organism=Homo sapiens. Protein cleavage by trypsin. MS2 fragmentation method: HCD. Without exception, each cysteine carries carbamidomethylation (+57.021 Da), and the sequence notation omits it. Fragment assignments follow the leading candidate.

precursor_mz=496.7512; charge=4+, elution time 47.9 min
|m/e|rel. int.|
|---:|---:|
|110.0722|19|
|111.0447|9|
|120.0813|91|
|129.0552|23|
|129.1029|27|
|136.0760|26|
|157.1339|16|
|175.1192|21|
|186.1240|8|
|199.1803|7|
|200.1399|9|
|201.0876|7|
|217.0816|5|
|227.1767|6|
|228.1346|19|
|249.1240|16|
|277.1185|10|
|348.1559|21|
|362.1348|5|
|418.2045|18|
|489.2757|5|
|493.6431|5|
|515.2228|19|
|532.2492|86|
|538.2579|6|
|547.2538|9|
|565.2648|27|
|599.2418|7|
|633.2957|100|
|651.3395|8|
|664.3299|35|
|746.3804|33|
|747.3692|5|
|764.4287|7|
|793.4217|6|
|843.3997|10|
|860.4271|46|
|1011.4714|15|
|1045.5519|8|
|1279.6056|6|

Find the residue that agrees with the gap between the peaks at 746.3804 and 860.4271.
Measured gap 114.0467 versus residue mass 114.0429: a match to asparagine (N).

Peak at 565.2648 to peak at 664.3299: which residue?
Here the gap is 99.0651, a match for valine (V) with its residue mass of 99.0684.

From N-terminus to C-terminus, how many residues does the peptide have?
17 residues long.

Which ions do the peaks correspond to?
y1 (175.1192), y3 (418.2045), y4 (532.2492), y5 (633.2957), y6 (746.3804), y7 (860.4271), b2 (186.1240), b5 (565.2648), b6 (664.3299), b9 (1011.4714), y4-NH3 (515.2228), y7-NH3 (843.3997), b5-H2O (547.2538), internal-IN-CO (200.1399), internal-EA (201.0876), internal-SE (217.0816), internal-IN (228.1346), internal-FE-CO (249.1240), internal-FE (277.1185), internal-FEA (348.1559), Imm-F (120.0813), Imm-Y (136.0760)

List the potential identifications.
1. GKYSEVFEAINITNNER, 99%

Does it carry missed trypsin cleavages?
The peptide has 1, after K2.

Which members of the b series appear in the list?
b2, b5, b6 and b9.

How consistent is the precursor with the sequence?
The calculated m/z is 496.7497, so the error is +3.0 ppm.

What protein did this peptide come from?
Casein kinase II subunit alpha' (CSNK2A2, P19784), residues 49 to 65.